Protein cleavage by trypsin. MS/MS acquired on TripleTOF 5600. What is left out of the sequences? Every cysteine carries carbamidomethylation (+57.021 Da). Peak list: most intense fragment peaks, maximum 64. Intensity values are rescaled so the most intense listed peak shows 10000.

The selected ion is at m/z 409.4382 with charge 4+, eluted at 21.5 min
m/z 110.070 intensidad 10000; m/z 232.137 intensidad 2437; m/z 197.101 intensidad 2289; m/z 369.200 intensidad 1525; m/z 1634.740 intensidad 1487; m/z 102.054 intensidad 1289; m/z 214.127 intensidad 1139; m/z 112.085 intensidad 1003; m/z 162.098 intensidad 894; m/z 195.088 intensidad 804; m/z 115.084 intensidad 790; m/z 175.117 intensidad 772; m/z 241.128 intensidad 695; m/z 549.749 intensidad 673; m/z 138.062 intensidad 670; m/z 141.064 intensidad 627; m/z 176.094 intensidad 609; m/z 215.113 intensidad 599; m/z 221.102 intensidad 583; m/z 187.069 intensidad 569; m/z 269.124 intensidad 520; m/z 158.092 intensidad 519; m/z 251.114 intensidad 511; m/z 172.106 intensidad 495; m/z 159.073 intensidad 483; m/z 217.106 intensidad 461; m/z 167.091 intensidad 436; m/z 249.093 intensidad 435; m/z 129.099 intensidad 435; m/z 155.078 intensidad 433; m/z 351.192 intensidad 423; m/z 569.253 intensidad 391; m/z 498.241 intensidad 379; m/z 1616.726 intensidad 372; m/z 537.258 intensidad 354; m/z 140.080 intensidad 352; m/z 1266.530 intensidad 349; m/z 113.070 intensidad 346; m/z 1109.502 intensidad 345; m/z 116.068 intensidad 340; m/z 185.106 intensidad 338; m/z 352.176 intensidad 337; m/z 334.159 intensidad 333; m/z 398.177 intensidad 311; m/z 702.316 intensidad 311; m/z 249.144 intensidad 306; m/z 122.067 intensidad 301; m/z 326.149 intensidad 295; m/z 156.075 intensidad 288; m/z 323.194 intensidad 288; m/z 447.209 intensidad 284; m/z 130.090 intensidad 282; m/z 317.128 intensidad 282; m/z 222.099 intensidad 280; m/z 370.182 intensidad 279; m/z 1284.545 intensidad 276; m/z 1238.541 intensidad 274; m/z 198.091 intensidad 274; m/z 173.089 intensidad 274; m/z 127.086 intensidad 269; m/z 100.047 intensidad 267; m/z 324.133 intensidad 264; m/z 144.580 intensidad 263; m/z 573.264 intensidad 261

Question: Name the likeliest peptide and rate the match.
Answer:
1. GRHGEGEREEEHGR: very strong

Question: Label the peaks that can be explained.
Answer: 175.117 [y(1)] | 232.137 [y(2)] | 369.200 [y(3)] | 185.106 [y(3)^2] | 498.241 [y(4)] | 549.749 [y(9)^2] | 1284.545 [y(11)] | 214.127 [b(2)] | 351.192 [b(3)] | 537.258 [b(5)] | 569.253 [b(10)^2] | 1266.530 [b(11)] | 702.316 [b(12)^2] | 158.092 [y(1)-NH3] | 215.113 [y(2)-NH3] | 352.176 [y(3)-NH3] | 197.101 [b(2)-NH3] | 334.159 [b(3)-NH3] | 167.091 [b(3)-H2O^2] | 323.194 [a(3)] | 1238.541 [a(11)] | 1634.740 [prec] | 195.088 [int HG] | 324.133 [int HGE] | 102.054 [imm E] | 110.070 [imm H]

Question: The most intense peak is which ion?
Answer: mz=110.070; ion=imm H; description=the immonium ion of histidine

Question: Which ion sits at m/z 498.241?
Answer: Assignment for m/z 498.241: y(4), i.e. the last 4 residues (EHGR), charge 1+.